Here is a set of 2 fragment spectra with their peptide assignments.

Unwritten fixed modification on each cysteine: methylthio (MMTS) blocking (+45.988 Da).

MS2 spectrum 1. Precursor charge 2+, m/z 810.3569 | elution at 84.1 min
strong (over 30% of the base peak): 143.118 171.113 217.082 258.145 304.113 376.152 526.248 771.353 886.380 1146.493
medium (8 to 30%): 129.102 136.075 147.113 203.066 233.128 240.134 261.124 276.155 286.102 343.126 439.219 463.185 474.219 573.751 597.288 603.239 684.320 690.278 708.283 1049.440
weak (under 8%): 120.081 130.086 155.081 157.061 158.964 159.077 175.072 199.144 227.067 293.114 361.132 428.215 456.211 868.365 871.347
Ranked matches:
* GLSDTPYDSSASYEK (confidence 99%)
Precursor error: -0.4 ppm
Explained intensity: 89%
Order not shown by the fragments: G1-L2, D4-T5
Ion assignments: y1 = 147.113 | y2 = 276.155 | y3 = 439.219 | y4 = 526.248 | y5 = 597.288 | y6 = 684.320 | y7 = 771.353 | y8 = 886.380 | y9 = 1049.440 | y10 = 1146.493 | y10++ = 573.751 | b2 = 171.113 | b3 = 258.145 | b5 = 474.219 | y1-H2O = 129.102 | y1-NH3 = 130.086 | y8-H2O = 868.365 | b3-H2O = 240.134 | b5-H2O = 456.211 | a2 = 143.118 | internal-SS-H2O = 157.061 | internal-SA = 159.077 | internal-SS = 175.072 | internal-SD = 203.066 | internal-DT = 217.082 | internal-PY-CO = 233.128 | internal-PY = 261.124 | internal-SDT-H2O = 286.102 | internal-YE = 293.114 | internal-SDT = 304.113 | internal-PYD = 376.152 | internal-PYDS = 463.185 | imm(Y) = 136.075

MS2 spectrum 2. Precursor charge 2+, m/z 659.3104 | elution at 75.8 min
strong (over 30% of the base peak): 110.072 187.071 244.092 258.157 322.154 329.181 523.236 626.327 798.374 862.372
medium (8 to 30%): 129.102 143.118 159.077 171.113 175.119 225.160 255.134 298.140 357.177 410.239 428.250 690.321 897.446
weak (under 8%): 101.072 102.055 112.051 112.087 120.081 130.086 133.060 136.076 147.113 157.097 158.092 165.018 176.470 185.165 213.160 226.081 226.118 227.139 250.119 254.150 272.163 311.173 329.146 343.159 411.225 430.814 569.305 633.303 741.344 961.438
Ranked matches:
* GEGLVGDGPVDM[Oxidation]R (confidence 99%)
Precursor error: +2.4 ppm
Explained intensity: 66%
Order not shown by the fragments: G1-E2, G6-D7, P9-D11
Ion assignments: y1 = 175.119 | y2 = 322.154 | y5 = 633.303 | y6 = 690.321 | y8 = 862.372 | y9 = 961.438 | b2 = 187.071 | b3 = 244.092 | b4 = 357.177 | y1-NH3 = 158.092 | y2-CH4SO = 258.157 | y5-CH4SO = 569.305 | y6-CH4SO = 626.327 | y8-CH4SO = 798.374 | y9-CH4SO = 897.446 | b3-H2O = 226.081 | a2 = 159.077 | a4 = 329.181 | internal-GPV = 254.150 | internal-VGDG = 329.146 | imm(E) = 102.055 | imm(R-NH3) = 112.087

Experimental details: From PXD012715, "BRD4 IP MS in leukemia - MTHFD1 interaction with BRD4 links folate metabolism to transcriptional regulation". Sample: Homo sapiens. Sample details: material: nuclear extract of leukemia cells; treatment: anti-BRD4 pull-down; extract: BRD4 immunopurification, on-bead digest. enzyme=trypsin. Acquisition details: instrument Q Exactive, fragmentation HCD.